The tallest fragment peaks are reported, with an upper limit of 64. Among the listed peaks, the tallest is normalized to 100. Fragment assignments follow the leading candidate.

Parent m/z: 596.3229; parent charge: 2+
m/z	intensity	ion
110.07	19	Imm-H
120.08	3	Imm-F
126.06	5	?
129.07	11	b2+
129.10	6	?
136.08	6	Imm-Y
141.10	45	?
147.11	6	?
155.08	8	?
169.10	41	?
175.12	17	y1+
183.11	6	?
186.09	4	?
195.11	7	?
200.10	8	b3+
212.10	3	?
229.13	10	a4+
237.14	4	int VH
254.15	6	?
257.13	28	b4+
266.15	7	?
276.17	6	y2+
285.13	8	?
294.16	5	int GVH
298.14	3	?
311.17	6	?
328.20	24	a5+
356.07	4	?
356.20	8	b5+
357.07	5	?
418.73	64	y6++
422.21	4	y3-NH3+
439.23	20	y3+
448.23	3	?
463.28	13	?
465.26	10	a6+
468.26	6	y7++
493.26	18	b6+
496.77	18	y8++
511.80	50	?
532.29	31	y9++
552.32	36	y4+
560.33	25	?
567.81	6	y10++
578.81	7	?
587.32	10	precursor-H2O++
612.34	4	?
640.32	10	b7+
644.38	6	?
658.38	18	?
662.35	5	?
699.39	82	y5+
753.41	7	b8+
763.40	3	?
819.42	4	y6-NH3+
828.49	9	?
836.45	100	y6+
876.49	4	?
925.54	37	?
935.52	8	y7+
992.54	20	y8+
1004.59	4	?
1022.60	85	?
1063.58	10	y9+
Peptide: GAAGVHFIYTR, probability 99%
Formula: C55H82N16O14
Theoretical neutral mass: 1190.6196 Da
Protein: Heterogeneous nuclear ribonucleoprotein F (HNRNPF, P52597)
Residues: 39-49
Taxon: Homo sapiens
Residues whose order the peaks leave open: none

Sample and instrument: Source species: Homo sapiens. Fragmentation technique: HCD.